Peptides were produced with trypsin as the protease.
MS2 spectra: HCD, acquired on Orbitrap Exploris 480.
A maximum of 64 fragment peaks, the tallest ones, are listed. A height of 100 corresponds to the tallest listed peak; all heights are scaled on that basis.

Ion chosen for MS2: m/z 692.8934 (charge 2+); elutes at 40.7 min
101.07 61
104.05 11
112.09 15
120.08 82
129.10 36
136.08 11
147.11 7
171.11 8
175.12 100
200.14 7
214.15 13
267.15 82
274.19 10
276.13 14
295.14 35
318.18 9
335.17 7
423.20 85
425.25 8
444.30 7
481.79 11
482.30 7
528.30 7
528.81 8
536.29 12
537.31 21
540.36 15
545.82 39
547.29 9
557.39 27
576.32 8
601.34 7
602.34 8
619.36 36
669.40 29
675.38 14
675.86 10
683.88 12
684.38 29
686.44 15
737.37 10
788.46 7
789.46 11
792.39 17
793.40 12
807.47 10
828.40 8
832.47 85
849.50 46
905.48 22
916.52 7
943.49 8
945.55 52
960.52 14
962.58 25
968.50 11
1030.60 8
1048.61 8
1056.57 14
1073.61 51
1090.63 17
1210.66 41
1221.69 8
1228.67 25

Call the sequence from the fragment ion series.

The precursor has m/z 692.8934 and charge 2+, which gives a neutral mass of 1383.772 Da.

y ladder from the C-terminus, baseline water + proton = 19.018:
y1 175.12: +156.10 = R
y3 444.30: +269.18 = possibly L/I + R (order not shown)
y4 557.39: +113.09 = L/I
y6 849.50: +292.11 = possibly E + Y (order not shown)
y7 962.58: +113.08 = L/I
y8 1090.63: +128.05 = Q
Step from the final y ion to the whole peptide (MH+): 294.15 = possibly F + F

The b ions, taken from the N-terminus, build up from a proton (1.007):
b2 295.14: +294.13 = possibly F + F
b3 423.20: +128.06 = Q
b4 536.29: +113.09 = L/I
b6 828.40: +292.11 = possibly E + Y (order not shown)
b? 1210.66: +382.26 = an unassigned stretch
What remains between the final b ion and the whole peptide (MH+, less water)? 156.11 = R

What the steps support is (294.13 Da)QL(292.11 Da)L(269.18 Da)R; they leave the rest open. L stands for leucine or isoleucine, which have the same mass.

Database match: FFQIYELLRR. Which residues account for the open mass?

Gap 294.13 -> FF (294.137)
Gap 292.11 -> YE (292.106)
Gap 269.18 -> LR (269.185)
The peptide's calculated mass is 1383.766 Da.

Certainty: 99%
Fragment ions: 175.12: y1, 423.20: b3, 832.47: y6-NH3, 120.08: imm. F, 267.15: a2, 101.07: imm. Q, 945.55: y7-NH3, 1073.61: y8-NH3, 849.50: y6, 1210.66: b9, 545.82: y8++, 619.36: y9++, 295.14: b2, 669.40: y5-NH3, 684.38: precursor-NH3++, 557.39: y4, 962.58: y7, 537.31: y8-NH3++, 1090.63: y8, 112.09: imm. R-NH3, 540.36: y4-NH3, 276.13: int. FQ, 536.29: b4, 683.88: precursor-H2O++, 136.08: imm. Y, 481.79: y7++, 425.25: y6++, 828.40: b6, 444.30: y3